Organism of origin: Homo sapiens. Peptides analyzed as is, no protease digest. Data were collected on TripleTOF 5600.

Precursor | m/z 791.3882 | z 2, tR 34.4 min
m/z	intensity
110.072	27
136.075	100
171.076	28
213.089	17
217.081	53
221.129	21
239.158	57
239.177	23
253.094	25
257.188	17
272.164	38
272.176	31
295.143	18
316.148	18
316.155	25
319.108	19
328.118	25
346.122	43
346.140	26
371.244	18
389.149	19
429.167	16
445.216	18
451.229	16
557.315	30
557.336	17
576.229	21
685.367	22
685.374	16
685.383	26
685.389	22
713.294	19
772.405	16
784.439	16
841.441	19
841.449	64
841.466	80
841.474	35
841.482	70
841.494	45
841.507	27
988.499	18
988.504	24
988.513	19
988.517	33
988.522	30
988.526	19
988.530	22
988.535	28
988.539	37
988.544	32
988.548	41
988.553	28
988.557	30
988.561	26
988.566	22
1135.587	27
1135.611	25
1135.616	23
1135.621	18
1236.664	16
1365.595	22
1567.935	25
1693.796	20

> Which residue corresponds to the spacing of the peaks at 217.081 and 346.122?
The observed gap, 129.041, agrees with the residue mass of glutamate (E), 129.043.

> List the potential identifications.
TDETFFGVQWVRP (99%)

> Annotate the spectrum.
217.081 is b2+, 272.176 is y2+, 328.118 is b3-H2O+, 346.122 is b3+, 371.244 is y3+, 429.167 is b4-H2O+, 451.229 is int. FFGV, 557.315 is y4+, 576.229 is b5-H2O+, 685.374 is y5+, 784.439 is y6+, 841.466 is y7+, 988.535 is y8+, 1135.611 is y9+, 1236.664 is y10+

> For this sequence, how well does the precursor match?
Referenced to the computed m/z of 791.3884, the error is -0.3 ppm.

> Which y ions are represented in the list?
y2, y3, y4, y5, y6, y7, y8, y9 and y10.

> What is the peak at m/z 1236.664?
The peak at m/z 1236.664 is the ion y10+, which here means the last 10 residues (TFFGVQWVRP), charge 1+.